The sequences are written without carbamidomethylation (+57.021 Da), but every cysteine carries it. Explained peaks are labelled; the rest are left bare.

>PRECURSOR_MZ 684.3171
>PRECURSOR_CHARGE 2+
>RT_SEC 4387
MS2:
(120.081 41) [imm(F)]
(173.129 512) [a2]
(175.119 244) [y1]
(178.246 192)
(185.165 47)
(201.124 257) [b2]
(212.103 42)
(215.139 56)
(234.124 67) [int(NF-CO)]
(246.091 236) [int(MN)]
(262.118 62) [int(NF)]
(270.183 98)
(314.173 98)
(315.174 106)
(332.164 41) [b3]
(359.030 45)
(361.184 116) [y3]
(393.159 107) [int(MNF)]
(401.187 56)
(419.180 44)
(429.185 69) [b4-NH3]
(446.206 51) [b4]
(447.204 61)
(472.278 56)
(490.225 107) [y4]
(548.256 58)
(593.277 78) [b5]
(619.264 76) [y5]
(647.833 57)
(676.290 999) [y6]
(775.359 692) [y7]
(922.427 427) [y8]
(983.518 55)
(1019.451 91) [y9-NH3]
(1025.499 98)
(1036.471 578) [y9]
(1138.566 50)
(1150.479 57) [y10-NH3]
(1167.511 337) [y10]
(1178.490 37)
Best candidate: SLMNFVGEEADR
Posterior probability: 0.99
Formula: C57H90N16O21S | Theoretical neutral mass: 1366.6187 Da | Mass error: +0.7 ppm | Neutral mass: 1366.620 Da | Residues the ladder does not order: S1-L2, A10-D11

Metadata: Material from Moorella thermoacetica ATCC 39073 was analysed. Sample conditions: strain: ATCC 39073. Enzyme: trypsin. Instrument used: Orbitrap Fusion Lumos. Fragmentation used: HCD.